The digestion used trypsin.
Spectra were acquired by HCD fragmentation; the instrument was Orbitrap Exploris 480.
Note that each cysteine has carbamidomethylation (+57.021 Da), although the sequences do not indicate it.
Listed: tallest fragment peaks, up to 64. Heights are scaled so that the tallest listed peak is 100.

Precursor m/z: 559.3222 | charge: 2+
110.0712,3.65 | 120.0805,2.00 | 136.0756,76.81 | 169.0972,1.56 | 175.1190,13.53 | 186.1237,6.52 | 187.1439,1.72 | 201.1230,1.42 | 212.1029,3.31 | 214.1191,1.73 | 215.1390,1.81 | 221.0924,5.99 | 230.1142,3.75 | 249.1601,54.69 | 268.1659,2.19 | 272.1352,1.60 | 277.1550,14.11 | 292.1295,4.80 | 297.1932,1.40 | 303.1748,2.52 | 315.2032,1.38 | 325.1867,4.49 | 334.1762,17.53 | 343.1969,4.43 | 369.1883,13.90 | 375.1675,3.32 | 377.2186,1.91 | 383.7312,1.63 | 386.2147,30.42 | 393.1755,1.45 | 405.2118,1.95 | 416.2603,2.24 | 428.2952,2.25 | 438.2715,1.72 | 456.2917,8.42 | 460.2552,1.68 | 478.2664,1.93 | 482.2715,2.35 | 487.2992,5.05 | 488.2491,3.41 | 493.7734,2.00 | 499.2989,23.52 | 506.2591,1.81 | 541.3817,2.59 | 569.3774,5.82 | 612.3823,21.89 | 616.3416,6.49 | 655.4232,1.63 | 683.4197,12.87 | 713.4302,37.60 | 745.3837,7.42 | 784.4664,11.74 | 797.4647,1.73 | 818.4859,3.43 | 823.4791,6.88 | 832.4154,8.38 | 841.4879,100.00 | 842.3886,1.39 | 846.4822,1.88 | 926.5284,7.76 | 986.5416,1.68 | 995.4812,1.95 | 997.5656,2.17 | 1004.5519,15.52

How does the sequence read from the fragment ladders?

The precursor ion at m/z 559.3222 carries charge 2+, so its neutral mass is 1116.630 Da.

y-ion ladder, read starting at the C-terminus, from H2O plus a proton (19.018):
y1 175.1190: +156.1012 = R
y3 386.2147: +211.0957 = a gap that may be N + P (this step gives no order)
y4 499.2989: +113.0842 = L/I
y5 612.3823: +113.0834 = L/I
y6 713.4302: +101.0479 = T
y7 784.4664: +71.0362 = A
y8 841.4879: +57.0215 = G
y9 1004.5519: +163.0640 = Y
Difference between MH+ and the last y ion: 113.09 = L/I

Reading from the N-terminal end, the b series starts at a proton (1.007):
b2 277.1550: +276.1477 = a gap that may be L/I + Y (this step gives no order)
b3 334.1762: +57.0212 = G
b4 405.2118: +71.0356 = A
b5 506.2591: +101.0473 = T

That gives LYGATLL{211.0957}R; these steps do not settle the rest. Each L may be isoleucine.

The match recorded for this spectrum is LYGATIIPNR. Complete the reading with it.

211.0957 Da is PN, whose residues add up to 211.096.
Peptide mass: 1116.629 Da (calculated).

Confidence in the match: 99%
Fragment assignments: {"841.4879": "y8", "136.0756": "Imm-Y", "249.1601": "a2", "713.4302": "y6", "386.2147": "y3", "499.2989": "y4", "612.3823": "y5", "334.1762": "b3", "1004.5519": "y9", "277.1550": "b2", "369.1883": "y3-NH3", "175.1190": "y1", "784.4664": "y7", "823.4791": "y8-H2O", "221.0924": "internal YG", "292.1295": "internal YGA", "325.1867": "internal IPN", "343.1969": "internal GATI", "230.1142": "internal GAT", "488.2491": "b5-H2O", "212.1029": "internal PN", "482.2715": "y4-NH3", "493.7734": "y9-H2O++", "405.2118": "b4", "478.2664": "a5", "377.2186": "a4", "215.1390": "internal TI", "506.2591": "b5", "187.1439": "internal TI-CO", "438.2715": "internal IIPN", "986.5416": "y9-H2O", "383.7312": "y7-H2O++", "272.1352": "y2-NH3", "393.1755": "internal YGAT"}
Likely co-fragmented peptide: RISVINYSEEALQR, charge 3, m/z 559.97; its peaks: y2 303.1748, y3 416.2603, b4 456.2917, y4 487.2992, b5 569.3774, y5 616.3416, b6 683.4197, y6 745.3837, y7 832.4154, b7 846.4822, y8 995.4812